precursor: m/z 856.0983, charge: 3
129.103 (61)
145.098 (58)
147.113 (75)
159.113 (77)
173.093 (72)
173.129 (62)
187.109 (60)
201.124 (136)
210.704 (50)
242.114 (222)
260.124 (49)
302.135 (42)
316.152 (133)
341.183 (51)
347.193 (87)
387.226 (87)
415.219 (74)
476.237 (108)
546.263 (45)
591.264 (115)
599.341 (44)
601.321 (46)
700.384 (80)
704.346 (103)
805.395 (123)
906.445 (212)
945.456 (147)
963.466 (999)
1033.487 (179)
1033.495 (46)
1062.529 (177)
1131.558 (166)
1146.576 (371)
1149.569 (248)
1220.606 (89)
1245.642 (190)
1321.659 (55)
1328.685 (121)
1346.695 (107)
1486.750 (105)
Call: ISDVMTKEELVTASVGTTLDEAEK - 0.99
Error: -0.0 ppm; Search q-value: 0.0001; Species: Bacillus subtilis; Measured neutral mass: 2565.273 Da; Order taken from the database: I1-S2, T6-E9, A22-E23
Explained peaks: 147.113: y1 | 347.193: y3 | 476.237: y4 | 591.264: y5 | 704.346: y6 | 805.395: y7 | 906.445: y8 | 963.466: y9 | 1062.529: y10 | 1149.569: y11 | 1220.606: y12 | 1321.659: y13 | 201.124: b2 | 316.152: b3 | 415.219: b4 | 546.263: b5 | 1033.487: b9 | 1146.576: b10 | 1245.642: b11 | 1346.695: b12 | 129.103: y1-H2O | 945.456: y9-H2O | 1131.558: y11-H2O | 1328.685: b12-H2O | 1486.750: b14-H2O | 173.129: a2 | 387.226: a4 | 145.098: internal TA-CO | 159.113: internal SV-CO | 173.093: internal TA | 187.109: internal SV | 242.114: internal TAS-H2O | 260.124: internal TAS | 302.135: internal SDV

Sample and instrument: The sample material stems from Bacillus subtilis subsp. subtilis str. 168. Experimental condition: strain: 168. The digest was prepared with trypsin. MS instrument: Q Exactive.